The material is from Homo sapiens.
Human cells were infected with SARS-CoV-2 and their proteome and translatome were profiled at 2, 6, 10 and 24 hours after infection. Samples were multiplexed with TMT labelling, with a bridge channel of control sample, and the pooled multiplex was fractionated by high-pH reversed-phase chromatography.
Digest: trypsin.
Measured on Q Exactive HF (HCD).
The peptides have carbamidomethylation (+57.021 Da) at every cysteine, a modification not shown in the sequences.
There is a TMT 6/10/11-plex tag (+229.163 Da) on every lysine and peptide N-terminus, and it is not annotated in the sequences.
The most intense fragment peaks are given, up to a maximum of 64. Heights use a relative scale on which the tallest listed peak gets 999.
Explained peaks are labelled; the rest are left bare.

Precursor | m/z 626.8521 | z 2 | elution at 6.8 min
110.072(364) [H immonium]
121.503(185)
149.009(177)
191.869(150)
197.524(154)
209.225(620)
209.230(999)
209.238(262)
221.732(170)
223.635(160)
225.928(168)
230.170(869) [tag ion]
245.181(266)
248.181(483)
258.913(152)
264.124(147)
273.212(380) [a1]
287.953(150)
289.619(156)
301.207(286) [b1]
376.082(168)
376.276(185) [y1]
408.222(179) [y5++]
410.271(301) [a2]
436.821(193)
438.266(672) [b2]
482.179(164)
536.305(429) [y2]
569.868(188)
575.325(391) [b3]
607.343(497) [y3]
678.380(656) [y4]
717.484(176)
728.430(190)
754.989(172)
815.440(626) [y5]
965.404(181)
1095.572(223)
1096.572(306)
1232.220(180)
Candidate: AHHAACK
Assignment confidence: firm, 99%
PTMs: only the fixed ones | Share of listed intensity explained: 47% | Bonds covered: 6 of 6 | Protein: Protein kinase C and casein kinase substrate in neurons protein 2 (PACSIN2, Q9UNF0)